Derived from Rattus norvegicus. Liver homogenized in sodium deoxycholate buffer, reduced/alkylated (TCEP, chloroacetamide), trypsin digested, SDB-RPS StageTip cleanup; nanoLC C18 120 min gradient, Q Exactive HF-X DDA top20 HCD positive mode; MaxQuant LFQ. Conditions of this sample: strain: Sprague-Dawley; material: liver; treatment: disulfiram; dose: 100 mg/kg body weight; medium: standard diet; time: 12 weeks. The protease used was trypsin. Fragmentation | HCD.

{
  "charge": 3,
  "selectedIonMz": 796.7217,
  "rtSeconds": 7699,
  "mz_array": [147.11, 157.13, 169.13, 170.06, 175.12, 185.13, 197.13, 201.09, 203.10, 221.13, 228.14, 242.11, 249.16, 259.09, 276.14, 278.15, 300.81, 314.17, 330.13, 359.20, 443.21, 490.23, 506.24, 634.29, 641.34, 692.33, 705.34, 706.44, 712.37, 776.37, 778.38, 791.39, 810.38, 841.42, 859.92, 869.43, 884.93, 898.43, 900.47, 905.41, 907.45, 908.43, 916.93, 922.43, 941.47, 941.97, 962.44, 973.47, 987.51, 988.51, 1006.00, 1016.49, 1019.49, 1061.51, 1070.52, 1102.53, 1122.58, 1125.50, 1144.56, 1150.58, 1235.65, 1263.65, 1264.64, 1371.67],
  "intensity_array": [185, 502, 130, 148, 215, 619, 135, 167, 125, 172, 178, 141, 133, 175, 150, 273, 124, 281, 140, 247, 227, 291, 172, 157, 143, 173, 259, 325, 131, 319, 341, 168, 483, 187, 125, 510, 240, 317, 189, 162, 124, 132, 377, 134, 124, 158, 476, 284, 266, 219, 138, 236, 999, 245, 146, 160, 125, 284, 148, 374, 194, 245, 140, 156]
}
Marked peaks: -
Suggested sequence: no reliable match
Observed mass: 2387.143 Da